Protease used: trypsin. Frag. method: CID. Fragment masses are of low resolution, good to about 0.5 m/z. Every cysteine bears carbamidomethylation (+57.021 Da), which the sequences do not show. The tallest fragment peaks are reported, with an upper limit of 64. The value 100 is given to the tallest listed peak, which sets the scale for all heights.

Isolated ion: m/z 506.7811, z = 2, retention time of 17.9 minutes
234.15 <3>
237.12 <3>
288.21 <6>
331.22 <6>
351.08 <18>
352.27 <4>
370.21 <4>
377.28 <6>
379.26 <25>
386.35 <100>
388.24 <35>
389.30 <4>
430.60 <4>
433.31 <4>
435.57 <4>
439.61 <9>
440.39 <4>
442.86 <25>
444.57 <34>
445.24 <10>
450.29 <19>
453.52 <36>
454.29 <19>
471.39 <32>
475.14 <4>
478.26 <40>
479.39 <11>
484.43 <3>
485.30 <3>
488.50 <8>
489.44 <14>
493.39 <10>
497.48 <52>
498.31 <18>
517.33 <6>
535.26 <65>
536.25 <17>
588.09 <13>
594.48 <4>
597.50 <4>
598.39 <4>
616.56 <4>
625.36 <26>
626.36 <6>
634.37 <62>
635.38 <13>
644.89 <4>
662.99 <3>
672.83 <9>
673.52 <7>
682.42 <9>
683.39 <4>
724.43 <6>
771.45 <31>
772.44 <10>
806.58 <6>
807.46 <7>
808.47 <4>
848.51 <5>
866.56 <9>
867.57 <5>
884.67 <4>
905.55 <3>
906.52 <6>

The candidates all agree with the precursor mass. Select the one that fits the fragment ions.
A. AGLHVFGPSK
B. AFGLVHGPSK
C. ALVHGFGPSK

AGLHVFGPSK, choice A. Ion types: b and y; matched: 16 for A, 10 for B and 10 for C.

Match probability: 0.99
Identified fragments:
234.15 → y2
331.22 → y3
370.21 → y4-H2O
379.26 → b4
386.35 → y7^2+
388.24 → y4
389.30 → y4 isotope
442.86 → y8^2+
450.29 → a5
471.39 → y9^2+
478.26 → b5
479.39 → b5 isotope
497.48 → precursor-H2O^2+
517.33 → y5-H2O
535.26 → y5
536.25 → y5 isotope
625.36 → b6
626.36 → b6 isotope
634.37 → y6
635.38 → y6 isotope
682.42 → b7
683.39 → b7 isotope
771.45 → y7
772.44 → y7 isotope
848.51 → b9-H2O
866.56 → b9